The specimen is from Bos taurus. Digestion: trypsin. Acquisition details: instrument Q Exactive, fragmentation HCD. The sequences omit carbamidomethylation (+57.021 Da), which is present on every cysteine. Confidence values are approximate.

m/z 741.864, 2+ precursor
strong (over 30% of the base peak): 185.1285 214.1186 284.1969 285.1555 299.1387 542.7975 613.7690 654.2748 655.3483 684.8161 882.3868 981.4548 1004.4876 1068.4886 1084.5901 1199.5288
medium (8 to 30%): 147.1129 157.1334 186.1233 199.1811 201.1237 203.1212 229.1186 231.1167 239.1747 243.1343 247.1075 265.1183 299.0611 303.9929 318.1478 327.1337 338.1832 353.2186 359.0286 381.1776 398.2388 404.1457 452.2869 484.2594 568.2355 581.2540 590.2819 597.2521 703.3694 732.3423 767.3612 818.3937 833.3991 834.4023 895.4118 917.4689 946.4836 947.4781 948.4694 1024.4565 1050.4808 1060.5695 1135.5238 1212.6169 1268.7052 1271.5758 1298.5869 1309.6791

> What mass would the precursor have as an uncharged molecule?
Computed: 1481.713 Da. Method: (m/z − 1.00728) × 2.

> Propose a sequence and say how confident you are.
LAVMSVDLGSESM(ox)K 0.99

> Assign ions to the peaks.
147.1129 = y1 | 157.1334 = a2 | 185.1285 = b2 | 284.1969 = b3 | 318.1478 = int(VMS) | 381.1776 = y3 | 484.2594 = b5-H2O | 590.2819 = y6-CH4SO | 597.2521 = y5 | 654.2748 = y6 | 767.3612 = y7 | 818.3937 = y8-CH4SO | 882.3868 = y8 | 981.4548 = y9 | 1004.4876 = y10-CH4SO | 1050.4808 = y10-H2O | 1068.4886 = y10 | 1135.5238 = y11-CH4SO | 1199.5288 = y11 | 1298.5869 = y12

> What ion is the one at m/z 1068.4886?
The ion observed at m/z 1068.4886 is y10. It represents the last 10 residues (SVDLGSESMK), charge 1+.

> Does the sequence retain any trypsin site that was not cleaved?
There are none.

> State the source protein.
Hypoxia up-regulated protein 1 (HYOU1, A0A3Q1MJM1), residues 80 to 93.